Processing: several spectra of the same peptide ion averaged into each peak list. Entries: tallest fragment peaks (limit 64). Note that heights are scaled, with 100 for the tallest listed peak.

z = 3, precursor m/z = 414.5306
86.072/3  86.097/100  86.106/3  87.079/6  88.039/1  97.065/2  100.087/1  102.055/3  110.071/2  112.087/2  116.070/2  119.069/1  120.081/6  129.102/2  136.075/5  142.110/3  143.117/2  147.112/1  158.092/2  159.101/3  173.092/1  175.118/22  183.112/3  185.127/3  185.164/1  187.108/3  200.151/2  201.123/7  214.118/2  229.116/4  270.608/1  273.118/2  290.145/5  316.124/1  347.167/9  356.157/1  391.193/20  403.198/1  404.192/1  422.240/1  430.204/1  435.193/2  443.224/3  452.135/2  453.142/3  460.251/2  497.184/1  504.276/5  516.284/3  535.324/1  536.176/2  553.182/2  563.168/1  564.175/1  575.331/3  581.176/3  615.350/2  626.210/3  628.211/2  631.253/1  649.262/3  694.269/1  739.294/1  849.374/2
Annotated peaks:
ion	m/z
y(1)	175.118
y(2)	290.145
y(3)	347.167
y(4)	460.251
y(1)-NH3	158.092
y(2)-NH3	273.118
y(4)-NH3	443.224
imm L/I	86.097
imm D	88.039
imm R-NH3	112.087
imm F	120.081
imm Y	136.075
Leading candidate: WMGPFYIGDR
Estimated probability: 90%
Modified residues: none
Chemical formula: C59H80N14O14S
Calculated mass: 1240.5699 Da
Cleavages seen: 4 of 9
Source protein: Protein NYNRIN (Nynrin, Q5DTZ0)
Residues: 1789-1798
Organism: Mus musculus

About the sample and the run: The sample under study is from Mus musculus. Fragmentation was done with HCD.